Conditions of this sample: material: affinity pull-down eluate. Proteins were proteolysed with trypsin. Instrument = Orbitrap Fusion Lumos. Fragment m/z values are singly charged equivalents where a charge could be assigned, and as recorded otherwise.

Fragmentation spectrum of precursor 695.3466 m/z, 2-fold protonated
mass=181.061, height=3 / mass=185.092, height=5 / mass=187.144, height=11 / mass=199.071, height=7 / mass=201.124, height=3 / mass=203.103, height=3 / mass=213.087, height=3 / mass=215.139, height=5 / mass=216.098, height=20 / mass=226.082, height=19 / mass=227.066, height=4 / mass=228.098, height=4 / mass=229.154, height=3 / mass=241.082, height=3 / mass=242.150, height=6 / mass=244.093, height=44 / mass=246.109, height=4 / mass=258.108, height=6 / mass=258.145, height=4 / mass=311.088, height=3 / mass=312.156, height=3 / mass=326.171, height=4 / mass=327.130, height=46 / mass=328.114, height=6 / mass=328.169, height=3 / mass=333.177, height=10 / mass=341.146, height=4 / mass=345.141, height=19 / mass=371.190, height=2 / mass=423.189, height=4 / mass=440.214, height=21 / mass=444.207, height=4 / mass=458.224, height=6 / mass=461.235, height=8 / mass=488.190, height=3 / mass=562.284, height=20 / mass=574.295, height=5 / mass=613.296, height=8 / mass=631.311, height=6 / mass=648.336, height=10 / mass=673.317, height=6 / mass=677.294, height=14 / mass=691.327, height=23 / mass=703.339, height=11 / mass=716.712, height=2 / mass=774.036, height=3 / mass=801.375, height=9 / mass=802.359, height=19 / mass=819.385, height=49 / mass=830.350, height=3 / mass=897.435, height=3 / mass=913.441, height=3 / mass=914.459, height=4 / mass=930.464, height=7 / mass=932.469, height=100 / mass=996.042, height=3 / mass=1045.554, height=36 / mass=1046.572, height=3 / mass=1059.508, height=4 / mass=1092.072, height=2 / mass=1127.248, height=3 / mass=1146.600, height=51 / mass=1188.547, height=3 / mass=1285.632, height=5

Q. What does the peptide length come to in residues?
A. It has 12 residues.

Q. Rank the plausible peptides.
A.
1. NETIIQETQGEK, 0.99

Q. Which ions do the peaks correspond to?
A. 187.144 is int. TI-CO; 215.139 is int. TI; 216.098 is a2; 226.082 is b2-H2O; 227.066 is b2-NH3; 242.150 is int. IQ; 244.093 is b2; 258.108 is int. QE; 258.145 is y2-H2O; 327.130 is b3-H2O; 328.114 is b3-NH3; 333.177 is y3; 345.141 is b3; 371.190 is int. IQE; 440.214 is b4-H2O; 444.207 is y4-NH3; 458.224 is b4; 461.235 is y4; 562.284 is y5; 673.317 is y6-H2O; 691.327 is y6; 801.375 is y7-H2O; 802.359 is y7-NH3; 819.385 is y7; 914.459 is y8-H2O; 932.469 is y8; 1045.554 is y9; 1146.600 is y10

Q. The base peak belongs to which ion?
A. m/z 932.469 corresponds to y8, i.e. the last 8 residues (IQETQGEK), charge 1+.

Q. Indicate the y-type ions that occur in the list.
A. y3, y4, y5, y6, y7, y8, y9 and y10.

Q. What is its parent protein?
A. Target of rapamycin complex 1 subunit KOG1 (KOG1, P38873), residues 1180 to 1191.